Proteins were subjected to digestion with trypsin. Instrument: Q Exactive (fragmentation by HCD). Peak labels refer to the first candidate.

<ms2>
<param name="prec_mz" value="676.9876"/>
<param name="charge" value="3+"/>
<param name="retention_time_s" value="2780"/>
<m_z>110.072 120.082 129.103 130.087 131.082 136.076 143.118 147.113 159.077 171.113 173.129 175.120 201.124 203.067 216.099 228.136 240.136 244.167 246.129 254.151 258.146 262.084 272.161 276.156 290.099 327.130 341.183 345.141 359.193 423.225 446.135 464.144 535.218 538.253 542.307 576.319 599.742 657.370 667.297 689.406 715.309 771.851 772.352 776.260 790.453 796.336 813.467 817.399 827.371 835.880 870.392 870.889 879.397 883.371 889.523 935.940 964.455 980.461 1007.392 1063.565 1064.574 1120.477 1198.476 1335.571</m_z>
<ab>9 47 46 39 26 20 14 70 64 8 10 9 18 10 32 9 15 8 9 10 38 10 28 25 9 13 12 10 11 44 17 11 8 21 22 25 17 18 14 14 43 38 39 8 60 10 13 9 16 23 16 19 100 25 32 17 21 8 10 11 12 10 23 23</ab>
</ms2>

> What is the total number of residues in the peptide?
Peptide length = 17 residues.

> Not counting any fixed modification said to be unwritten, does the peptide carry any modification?
Affirmative: oxidation on M10.

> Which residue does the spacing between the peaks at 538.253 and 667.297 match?
A residue mass of 129.043, that of glutamate (E), matches the observed gap of 129.044.

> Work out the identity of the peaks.
- y1 +K, 147.11
- y2 +E, 276.16
- y3 +F, 423.23
- y4 +D, 538.25
- y5 +E, 667.30
- y6 +E, 796.34
- y7 +S, 883.37
- y11 2+, 715.31
- y12 2+ +L, 771.85
- y13 2+ +Q, 835.88
- y14 2+ +S, 879.40
- y15 2+ +L, 935.94
- y16 2+ +G, 964.46
- b2 +TG, 159.08
- b3 +L, 272.16
- b4 +S, 359.19
- b8, 813.47
- y1-H2O, 129.10
- y1-NH3, 130.09
- y2-H2O, 258.15
- y9-H2O, 1198.48
- y9-H2O 2+, 599.74
- y13-NH3 2+, 827.37
- y14-H2O 2+, 870.39
- y14-NH3 2+, 870.89
- b3-H2O, 254.15
- b4-H2O, 341.18
- a2, 131.08
- a3, 244.17
- int. GL-CO, 143.12
- int. GL, 171.11
- int. LS-CO, 173.13
- int. LS, 201.12
- int. SQ, 216.10
- imm. F, 120.08
- y12 2+ isotope, 772.35

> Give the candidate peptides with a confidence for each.
  TGLSQLGRWM(ox)SEEDFEK 98%

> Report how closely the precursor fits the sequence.
Taking 676.9826 as the calculated m/z, the error equals +7.4 ppm.

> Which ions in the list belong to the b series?
b2, b3, b4 and b8.

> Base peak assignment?
Peak at m/z 879.397, assigned y14 2+: the last 14 residues (SQLGRWMSEEDFEK), charge 2+.